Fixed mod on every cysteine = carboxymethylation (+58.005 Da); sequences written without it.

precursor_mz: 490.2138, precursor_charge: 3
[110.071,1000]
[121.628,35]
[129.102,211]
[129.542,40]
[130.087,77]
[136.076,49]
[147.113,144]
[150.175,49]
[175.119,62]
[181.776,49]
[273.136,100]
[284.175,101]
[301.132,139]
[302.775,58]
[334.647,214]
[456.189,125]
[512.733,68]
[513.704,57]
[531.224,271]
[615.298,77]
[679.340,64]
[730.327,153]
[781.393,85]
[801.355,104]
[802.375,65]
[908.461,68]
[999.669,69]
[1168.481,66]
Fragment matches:
147.113 → y1+ +K
284.175 → y2+ +H
615.298 → y5+ +GLC
730.327 → y6+ +D
801.355 → y7+ +A
301.132 → b2+ +HY
531.224 → b4+ +TE
334.647 → b5++ +H
456.189 → b8++ +ADG
512.733 → b9++ +L
129.102 → y1-H2O+
130.087 → y1-NH3+
273.136 → a2+
110.071 → immonium H
136.076 → immonium Y
Candidate sequences:
1) HYTEHADGLCHK | very strong
Monoisotopic mass: 1467.6201 Da; Precursor error: -0.4 ppm; Matched intensity: 79%; Source protein: Tyrosine-protein kinase Yes (YES1, P07947); Protein positions: 239-250; Species: Homo sapiens; Neutral mass: 1467.620 Da; Order not fixed by the main ion series: H1-Y2, T3-E4

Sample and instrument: Sample from Homo sapiens. BioID proximity labelling in immortalized human podocytes with BirA-tagged RhoA, Rac1 and Cdc42 baits. Baits cover wild-type, nucleotide-free and constitutively active forms to map interactors of each nucleotide state. Experimental condition: material: immortalized podocytes, streptavidin pulldown; treatment: BioID bait Rac1; genotype: wild type. The sample was digested using trypsin. The mass spectrometer used for acquisition was Orbitrap Fusion.